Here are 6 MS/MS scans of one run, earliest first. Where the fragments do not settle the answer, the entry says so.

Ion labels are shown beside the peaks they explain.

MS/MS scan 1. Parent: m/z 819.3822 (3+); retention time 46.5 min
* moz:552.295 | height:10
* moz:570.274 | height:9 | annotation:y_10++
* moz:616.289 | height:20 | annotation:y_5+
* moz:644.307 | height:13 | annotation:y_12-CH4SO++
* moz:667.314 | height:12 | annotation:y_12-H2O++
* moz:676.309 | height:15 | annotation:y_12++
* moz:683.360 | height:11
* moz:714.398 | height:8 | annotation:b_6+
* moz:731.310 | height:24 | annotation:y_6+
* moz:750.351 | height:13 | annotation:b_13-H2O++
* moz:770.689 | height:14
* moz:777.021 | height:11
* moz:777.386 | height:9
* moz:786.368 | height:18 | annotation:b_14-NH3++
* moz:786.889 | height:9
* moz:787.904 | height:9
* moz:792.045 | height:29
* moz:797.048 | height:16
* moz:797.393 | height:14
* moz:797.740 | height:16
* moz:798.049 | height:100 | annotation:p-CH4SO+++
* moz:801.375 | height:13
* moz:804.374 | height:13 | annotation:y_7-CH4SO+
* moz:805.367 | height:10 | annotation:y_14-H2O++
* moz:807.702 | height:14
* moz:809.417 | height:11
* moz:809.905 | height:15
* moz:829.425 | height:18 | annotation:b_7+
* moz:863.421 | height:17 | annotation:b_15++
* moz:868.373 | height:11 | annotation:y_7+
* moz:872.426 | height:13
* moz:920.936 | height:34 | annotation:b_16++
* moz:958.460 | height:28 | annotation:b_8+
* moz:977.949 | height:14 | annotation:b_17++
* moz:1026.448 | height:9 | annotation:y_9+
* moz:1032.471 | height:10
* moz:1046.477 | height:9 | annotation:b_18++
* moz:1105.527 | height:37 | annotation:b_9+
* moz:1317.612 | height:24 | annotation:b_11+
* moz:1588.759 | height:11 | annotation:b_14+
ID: LRFPAEDEFPDLSAHN(+0.98)NHM(+15.99)AK
Confidence: highly likely
Other candidates: LRFPAEDEFPDLSAHNN(+0.98)HM(+15.99)AK (less likely)
Explained intensity: 68%

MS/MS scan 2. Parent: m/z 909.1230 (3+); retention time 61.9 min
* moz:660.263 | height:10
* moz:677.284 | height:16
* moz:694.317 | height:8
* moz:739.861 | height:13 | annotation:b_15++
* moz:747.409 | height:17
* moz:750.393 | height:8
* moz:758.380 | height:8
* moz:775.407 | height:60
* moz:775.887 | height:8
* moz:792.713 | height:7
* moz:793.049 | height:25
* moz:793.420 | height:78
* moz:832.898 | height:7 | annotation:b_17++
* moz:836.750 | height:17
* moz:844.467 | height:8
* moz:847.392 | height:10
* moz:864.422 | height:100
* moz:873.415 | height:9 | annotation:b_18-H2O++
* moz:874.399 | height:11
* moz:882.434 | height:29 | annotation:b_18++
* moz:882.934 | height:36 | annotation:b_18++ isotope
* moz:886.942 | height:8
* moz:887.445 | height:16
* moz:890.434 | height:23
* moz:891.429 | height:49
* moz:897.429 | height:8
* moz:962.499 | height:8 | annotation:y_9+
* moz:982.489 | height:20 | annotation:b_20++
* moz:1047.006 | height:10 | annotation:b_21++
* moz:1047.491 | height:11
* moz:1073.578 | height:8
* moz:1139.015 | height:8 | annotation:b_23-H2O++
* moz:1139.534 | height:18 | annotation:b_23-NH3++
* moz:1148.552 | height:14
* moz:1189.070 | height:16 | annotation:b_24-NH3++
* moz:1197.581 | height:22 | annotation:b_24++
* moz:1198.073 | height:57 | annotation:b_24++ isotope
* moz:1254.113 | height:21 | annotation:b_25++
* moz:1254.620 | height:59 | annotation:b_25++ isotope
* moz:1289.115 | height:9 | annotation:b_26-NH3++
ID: HVGDLGNVTADKDGVADVSIEDSVISL
Confidence: highly likely
Explained intensity: 39%

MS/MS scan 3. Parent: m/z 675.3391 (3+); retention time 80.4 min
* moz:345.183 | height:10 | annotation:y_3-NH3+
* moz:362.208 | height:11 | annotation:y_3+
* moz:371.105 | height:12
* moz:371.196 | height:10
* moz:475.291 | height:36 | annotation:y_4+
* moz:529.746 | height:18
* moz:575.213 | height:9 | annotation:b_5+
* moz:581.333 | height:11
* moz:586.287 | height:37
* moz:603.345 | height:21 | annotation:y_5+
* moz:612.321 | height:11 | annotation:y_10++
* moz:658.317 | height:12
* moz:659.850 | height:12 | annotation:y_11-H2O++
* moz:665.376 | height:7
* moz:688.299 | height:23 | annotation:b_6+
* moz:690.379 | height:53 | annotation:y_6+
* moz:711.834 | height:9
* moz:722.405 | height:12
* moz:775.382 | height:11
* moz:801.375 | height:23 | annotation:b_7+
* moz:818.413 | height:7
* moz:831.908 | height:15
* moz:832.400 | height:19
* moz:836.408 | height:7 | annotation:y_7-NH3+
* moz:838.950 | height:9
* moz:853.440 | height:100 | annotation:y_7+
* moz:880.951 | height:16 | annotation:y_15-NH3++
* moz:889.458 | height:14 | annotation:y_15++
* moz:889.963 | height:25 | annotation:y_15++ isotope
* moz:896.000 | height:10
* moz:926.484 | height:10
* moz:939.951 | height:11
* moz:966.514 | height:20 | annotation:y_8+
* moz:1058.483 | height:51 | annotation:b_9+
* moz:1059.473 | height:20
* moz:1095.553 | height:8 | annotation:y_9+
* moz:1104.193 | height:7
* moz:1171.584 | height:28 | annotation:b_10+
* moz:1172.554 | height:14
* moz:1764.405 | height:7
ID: N(+0.98)MAEQIIQEIYSQIQSK
Confidence: about even
Other candidates: NMAEQ(+0.98)IIQEIYSQIQSK (about even)

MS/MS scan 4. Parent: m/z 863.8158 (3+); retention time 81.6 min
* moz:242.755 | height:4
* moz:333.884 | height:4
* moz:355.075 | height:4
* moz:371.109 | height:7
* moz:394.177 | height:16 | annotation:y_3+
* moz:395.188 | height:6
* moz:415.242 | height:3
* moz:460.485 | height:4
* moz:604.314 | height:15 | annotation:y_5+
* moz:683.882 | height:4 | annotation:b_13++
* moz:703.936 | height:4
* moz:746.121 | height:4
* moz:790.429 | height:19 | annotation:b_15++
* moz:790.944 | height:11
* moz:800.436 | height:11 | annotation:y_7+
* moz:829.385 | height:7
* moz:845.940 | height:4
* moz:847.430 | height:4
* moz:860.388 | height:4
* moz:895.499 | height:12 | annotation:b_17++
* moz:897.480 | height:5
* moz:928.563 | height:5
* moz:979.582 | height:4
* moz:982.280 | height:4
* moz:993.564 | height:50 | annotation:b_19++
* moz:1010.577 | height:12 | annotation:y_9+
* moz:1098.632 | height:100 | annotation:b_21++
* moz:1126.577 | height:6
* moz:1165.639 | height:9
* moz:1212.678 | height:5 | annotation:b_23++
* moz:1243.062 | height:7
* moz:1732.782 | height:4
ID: KYAHLVDVGQVGVNVPIPVPLPMF
Confidence: highly likely
Explained intensity: 68%

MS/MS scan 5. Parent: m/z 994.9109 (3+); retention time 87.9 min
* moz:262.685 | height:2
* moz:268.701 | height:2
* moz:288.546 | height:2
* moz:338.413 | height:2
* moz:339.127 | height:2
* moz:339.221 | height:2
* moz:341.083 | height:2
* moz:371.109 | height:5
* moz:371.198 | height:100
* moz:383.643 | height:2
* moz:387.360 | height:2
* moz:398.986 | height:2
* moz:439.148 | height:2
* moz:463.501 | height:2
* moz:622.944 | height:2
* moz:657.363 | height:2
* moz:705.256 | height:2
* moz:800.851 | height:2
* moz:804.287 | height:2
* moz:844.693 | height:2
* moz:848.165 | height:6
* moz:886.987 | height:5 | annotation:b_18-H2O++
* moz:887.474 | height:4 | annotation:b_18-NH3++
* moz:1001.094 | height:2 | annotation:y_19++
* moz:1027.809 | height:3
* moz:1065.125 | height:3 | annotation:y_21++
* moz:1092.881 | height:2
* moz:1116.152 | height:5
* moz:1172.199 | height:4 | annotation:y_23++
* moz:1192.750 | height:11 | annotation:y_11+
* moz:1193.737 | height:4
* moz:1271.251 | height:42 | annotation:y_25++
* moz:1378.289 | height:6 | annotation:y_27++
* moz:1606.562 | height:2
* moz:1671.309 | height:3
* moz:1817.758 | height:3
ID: QVDVPTLTGAFGILAAHVPTLQVLRPGLV
Confidence: about even

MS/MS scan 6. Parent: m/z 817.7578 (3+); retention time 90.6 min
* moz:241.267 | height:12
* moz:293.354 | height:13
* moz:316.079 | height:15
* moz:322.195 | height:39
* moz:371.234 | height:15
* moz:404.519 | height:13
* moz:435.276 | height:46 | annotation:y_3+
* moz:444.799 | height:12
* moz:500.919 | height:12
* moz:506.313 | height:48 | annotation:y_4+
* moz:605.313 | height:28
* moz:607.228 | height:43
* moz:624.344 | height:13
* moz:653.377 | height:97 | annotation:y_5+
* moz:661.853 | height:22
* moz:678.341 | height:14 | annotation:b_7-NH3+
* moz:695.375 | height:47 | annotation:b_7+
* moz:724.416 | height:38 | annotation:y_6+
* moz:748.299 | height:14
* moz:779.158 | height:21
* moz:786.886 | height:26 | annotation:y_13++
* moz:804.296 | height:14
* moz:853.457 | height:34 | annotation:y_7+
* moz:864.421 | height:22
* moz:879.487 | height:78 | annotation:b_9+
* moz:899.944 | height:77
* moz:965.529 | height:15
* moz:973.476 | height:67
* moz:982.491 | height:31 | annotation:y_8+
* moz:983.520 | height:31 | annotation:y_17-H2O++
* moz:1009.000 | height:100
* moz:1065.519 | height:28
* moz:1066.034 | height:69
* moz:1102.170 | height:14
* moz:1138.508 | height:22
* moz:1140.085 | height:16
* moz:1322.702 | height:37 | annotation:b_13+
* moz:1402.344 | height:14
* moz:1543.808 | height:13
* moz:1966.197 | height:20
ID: APDIANIAISNELFEEAFAIFR
Confidence: highly likely
Explained intensity: 41%

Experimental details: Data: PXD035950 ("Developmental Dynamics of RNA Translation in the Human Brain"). The origin of the sample is Homo sapiens. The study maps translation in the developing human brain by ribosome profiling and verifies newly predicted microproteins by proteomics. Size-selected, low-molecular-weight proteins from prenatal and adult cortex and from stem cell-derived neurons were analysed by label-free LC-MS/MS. Sample details: material: cerebral cortex; time: adult. Digestion: trypsin. The instrument was LTQ Orbitrap Velos, and the fragmentation method was CID.